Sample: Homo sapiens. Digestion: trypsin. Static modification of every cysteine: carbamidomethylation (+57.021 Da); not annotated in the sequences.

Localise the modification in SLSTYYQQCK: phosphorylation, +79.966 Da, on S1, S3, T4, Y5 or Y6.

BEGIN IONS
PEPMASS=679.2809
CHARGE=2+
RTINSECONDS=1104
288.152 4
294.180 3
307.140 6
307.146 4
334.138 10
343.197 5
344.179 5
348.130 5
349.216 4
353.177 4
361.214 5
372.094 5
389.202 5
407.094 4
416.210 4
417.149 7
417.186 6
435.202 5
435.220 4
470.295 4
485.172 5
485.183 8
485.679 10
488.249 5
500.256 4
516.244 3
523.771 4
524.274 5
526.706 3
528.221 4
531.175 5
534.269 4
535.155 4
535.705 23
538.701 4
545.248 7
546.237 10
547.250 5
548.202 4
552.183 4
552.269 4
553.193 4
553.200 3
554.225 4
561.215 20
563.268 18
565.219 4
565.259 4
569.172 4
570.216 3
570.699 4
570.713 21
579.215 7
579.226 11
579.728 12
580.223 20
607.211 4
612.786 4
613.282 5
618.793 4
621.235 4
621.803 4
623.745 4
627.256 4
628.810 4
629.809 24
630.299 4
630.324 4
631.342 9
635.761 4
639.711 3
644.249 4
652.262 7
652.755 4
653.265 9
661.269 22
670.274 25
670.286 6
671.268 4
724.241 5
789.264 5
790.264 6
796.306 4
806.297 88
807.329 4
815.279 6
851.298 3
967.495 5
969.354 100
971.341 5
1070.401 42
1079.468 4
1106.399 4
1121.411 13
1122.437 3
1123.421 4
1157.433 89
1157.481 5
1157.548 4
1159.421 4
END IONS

The modified residue is Y6: SLSTYY(+79.97)QQCK. Y6 accounts for b5+ at 552.269 and y5+ at 806.297, which Y5 cannot do. Take y6++ at 485.183, y5+ at 806.297 and y6+ at 969.354: this evidence fits Y6 and not T4. y5+ at 806.297, y6+ at 969.354 and y7+ at 1070.401 will fit Y6 but will not fit S3.

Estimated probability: 99%
Marked peaks:
307.15,y2+
435.20,y3+
563.27,y4+
806.30,y5+
969.35,y6+
485.18,y6++
1070.40,y7+
535.71,y7++
1157.43,y8+
579.22,y8++
635.76,y9++
288.15,b3+
389.20,b4+
552.27,b5+
545.25,y4-H2O+
546.24,y4-NH3+
789.26,y5-NH3+
526.71,y7-H2O++
570.22,y8-H2O++
570.71,y8-NH3++
627.26,y9-NH3++
524.27,a5+
630.30,precursor-H3PO4++
670.27,precursor-H2O++
372.09,internal-Y(+79.97)Q
535.16,internal-YY(+79.97)Q